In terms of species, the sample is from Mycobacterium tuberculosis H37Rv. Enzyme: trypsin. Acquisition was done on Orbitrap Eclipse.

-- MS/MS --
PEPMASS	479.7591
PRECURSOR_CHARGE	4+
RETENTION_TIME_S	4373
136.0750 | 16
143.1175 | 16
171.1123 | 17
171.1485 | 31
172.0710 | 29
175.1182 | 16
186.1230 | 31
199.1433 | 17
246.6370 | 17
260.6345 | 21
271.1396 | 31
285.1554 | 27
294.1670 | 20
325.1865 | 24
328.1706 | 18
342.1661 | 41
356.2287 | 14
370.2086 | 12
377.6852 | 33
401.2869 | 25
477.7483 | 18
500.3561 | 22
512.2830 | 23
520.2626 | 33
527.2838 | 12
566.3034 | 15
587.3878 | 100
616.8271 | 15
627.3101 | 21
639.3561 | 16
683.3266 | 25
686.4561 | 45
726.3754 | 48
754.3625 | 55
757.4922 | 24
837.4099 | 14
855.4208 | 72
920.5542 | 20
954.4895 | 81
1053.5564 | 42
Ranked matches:
1. AGGTGLNLTAANHVVHLDR, toss-up
Observed mass: 1915.007 Da
Fragment ions: 175.1182 is y1, 566.3034 is y10 2+, 616.8271 is y11 2+, 639.3561 is y5
Probably mixed in: RHPEYAVSVLLR (3+, m/z 480.61): 294.1670 is b2, 401.2869 is y3, 500.3561 is y4, 520.2626 is b4, 587.3878 is y5, 683.3266 is b5, 686.4561 is y6, 754.3625 is b6, 757.4922 is y7, 920.5542 is y8